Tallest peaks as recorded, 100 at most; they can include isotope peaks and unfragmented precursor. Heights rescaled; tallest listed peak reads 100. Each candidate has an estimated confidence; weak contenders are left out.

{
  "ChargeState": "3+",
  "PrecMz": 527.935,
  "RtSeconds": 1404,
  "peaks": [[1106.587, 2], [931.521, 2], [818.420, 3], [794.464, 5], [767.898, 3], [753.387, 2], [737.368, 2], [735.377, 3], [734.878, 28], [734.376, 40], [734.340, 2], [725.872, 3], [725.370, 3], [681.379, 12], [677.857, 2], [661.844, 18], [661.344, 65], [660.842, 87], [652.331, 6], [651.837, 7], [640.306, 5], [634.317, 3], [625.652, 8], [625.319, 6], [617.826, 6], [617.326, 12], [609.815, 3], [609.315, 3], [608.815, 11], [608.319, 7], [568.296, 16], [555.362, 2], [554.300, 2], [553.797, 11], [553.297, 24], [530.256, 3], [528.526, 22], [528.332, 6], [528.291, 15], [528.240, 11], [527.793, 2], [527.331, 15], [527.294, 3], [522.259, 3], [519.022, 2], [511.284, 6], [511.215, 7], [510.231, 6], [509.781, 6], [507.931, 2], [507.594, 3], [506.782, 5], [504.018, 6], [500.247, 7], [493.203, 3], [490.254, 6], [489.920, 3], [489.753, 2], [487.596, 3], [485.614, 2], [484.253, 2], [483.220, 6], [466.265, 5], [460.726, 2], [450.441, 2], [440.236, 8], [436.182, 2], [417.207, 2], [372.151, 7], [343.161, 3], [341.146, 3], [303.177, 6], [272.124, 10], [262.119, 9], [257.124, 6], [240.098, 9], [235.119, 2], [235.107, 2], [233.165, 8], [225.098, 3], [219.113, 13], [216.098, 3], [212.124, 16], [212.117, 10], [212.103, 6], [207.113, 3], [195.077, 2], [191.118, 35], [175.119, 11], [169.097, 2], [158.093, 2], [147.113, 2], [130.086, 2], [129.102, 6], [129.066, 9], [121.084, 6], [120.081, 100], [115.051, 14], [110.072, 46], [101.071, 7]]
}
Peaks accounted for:
y1 +R 175.119
y2 +Q 303.177
y3 +H 440.236
y4 +Q 568.296
y5 +I 681.379
y6 +L 794.464
y7 +H 931.521
y7++ 466.265
y8++ +S 509.781
y9++ +S 553.297
y10++ +Q 617.326
y11++ +S 660.842
y12++ +F 734.376
y12+++ 489.920
b1 +[Carbamyl]-A 115.051
b2 +F 262.119
y1-NH3 158.093
y10-H2O++ 608.319
y10-NH3++ 608.815
y11-H2O++ 651.837
y12-H2O++ 725.370
parent-NH3+++ 522.259
internal FS-CO 207.113
internal SQ 216.098
internal SH 225.098
internal FS 235.107
Imm-Q 101.071
Imm-H 110.072
Imm-F 120.081
Imm-F isotope 121.084
y9++ isotope 553.797
y9++ 2nd isotope 554.300
y10-NH3++ isotope 609.315
y10-NH3++ 2nd isotope 609.815
y10++ isotope 617.826
y11++ isotope 661.344
y11++ 2nd isotope 661.844
y12-H2O++ isotope 725.872
y12++ isotope 734.878
y12++ 2nd isotope 735.377
Peptide call: [Carbamyl]-AFSQSSHLIQHQR - 99%
Modifications: carbamylation on the N-terminus | Elemental formula: C67H104N24O21 | Calculated mass: 1580.7808 Da | Explained intensity: 63% | Protein match: Zinc finger protein 3 (ZNF3, P17036) | Species: Homo sapiens | Order not fixed by the main ion series: none

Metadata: Organism of origin: Homo sapiens. Recorded for this sample: strain: U2OS; material: cells; method: Q Exactive HF; fraction: F6. Proteolysis: trypsin. MS2 fragmentation method: HCD.